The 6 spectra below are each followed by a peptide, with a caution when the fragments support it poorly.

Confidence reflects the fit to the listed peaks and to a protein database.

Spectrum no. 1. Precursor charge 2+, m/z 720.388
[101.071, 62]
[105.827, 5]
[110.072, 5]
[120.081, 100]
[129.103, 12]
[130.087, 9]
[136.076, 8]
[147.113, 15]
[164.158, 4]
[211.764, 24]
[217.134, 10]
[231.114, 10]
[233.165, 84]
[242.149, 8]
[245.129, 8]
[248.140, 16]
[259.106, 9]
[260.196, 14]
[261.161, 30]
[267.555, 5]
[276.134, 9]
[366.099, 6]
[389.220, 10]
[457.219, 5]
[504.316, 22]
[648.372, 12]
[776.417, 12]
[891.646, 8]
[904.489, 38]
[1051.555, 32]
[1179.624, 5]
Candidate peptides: none found

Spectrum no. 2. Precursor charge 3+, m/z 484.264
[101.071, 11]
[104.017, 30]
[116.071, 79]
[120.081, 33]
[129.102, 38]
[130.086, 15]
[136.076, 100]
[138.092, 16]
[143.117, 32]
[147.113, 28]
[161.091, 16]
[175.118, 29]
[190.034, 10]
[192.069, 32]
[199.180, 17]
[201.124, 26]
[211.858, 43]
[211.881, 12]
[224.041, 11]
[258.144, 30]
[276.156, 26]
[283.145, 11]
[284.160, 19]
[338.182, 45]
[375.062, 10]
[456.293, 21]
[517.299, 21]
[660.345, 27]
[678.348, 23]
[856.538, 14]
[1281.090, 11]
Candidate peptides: unidentified

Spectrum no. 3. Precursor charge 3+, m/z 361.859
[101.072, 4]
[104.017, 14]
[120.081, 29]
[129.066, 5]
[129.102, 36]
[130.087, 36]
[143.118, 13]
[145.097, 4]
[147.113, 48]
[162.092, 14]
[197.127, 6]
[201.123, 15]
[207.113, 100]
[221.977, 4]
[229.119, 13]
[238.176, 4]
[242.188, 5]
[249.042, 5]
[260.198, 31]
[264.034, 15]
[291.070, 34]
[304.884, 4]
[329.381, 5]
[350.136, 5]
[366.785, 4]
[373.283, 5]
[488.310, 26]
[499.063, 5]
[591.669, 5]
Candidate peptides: unassigned

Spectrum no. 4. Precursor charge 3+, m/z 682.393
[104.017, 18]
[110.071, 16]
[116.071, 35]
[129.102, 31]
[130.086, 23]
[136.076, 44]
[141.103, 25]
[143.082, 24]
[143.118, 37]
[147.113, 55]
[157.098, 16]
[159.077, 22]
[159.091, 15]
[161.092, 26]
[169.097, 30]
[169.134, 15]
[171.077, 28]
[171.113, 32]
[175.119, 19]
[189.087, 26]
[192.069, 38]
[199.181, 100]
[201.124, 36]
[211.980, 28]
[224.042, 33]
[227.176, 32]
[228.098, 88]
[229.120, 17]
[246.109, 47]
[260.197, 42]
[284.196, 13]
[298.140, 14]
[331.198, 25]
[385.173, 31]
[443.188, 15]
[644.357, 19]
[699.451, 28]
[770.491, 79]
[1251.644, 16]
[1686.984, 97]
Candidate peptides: unassigned

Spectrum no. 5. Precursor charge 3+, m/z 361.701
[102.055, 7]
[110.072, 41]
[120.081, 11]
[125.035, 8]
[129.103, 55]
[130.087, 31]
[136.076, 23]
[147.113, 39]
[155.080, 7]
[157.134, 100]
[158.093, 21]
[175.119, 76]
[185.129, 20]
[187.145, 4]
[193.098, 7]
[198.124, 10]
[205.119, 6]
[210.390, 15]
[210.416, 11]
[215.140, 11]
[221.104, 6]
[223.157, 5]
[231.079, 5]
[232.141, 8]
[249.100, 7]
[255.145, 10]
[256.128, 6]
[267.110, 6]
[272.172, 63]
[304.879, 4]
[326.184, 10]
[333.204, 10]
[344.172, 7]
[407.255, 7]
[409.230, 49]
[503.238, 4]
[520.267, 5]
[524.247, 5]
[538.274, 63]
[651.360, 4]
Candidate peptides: no confident match

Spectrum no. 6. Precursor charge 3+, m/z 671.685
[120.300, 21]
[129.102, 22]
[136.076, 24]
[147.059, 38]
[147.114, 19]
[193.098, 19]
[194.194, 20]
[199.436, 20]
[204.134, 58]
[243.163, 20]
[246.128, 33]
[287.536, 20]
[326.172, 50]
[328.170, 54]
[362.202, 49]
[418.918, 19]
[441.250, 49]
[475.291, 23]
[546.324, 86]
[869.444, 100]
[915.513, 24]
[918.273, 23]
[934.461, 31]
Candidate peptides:
1. MPVLIAEDPLDC[+71.0371]VAIGTGK - 90%
Protein's organism: Bacillus subtilis
Fragment ions: 147.11 is y1, 204.13 is y2, 362.20 is y4, 475.29 is y5, 546.32 is y6, 934.46 is y9, 328.17 is b3, 441.25 is b4, 869.44 is b8, 129.10 is y1-H2O, 326.17 is DPL internal

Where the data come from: The sample under study is from Bacillus subtilis subsp. subtilis str. 168. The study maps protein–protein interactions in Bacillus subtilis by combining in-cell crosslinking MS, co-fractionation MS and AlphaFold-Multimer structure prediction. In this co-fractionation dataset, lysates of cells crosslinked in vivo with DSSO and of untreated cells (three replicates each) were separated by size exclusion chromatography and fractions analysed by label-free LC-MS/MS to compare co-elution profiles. The digest was prepared with trypsin. Source instrument: Q Exactive.